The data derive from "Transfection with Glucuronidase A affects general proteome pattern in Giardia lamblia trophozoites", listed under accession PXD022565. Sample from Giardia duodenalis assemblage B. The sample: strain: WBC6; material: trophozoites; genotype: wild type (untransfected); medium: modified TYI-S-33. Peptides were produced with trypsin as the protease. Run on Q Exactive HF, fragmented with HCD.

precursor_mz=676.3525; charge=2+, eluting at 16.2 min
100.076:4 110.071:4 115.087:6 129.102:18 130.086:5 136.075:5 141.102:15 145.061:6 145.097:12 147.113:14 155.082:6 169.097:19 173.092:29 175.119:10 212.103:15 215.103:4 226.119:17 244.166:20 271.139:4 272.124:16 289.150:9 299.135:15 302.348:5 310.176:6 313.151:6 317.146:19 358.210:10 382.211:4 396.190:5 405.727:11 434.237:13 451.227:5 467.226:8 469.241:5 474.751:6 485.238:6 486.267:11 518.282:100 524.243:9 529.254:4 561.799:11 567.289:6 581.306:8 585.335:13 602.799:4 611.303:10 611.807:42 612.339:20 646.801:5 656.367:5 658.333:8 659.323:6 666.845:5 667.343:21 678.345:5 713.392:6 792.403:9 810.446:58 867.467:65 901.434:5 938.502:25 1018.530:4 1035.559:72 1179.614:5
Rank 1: ATGSPAGPGAVQNPK (prob. 0.99)
Backbone bonds with an ion: 13 of 14; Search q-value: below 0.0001; Measured neutral mass: 1350.690 Da
Peaks accounted for: 147.113 = y1, 244.166 = y2, 358.210 = y3, 486.267 = y4, 585.335 = y5, 656.367 = y6, 713.392 = y7, 810.446 = y8, 405.727 = y8^2+, 867.467 = y9, 434.237 = y9^2+, 938.502 = y10, 1035.559 = y11, 518.282 = y11^2+, 561.799 = y12^2+, 1179.614 = y13, 173.092 = b2, 317.146 = b4, 485.238 = b6, 129.102 = y1-H2O, 130.086 = y1-NH3, 469.241 = y4-NH3, 1018.530 = y11-NH3, 581.306 = y13-H2O^2+, 155.082 = b2-H2O, 212.103 = b3-H2O, 299.135 = b4-H2O, 396.190 = b5-H2O, 467.226 = b6-H2O, 524.243 = b7-H2O, 145.097 = a2, 289.150 = a4, 667.343 = precursor-H2O^2+, 141.102 = int(PA-CO), 145.061 = int(GS), 169.097 = int(PA), 226.119 = int(PAG), 313.151 = int(GSPA), 451.227 = int(PAGPGA), 567.289 = int(PGAVQN)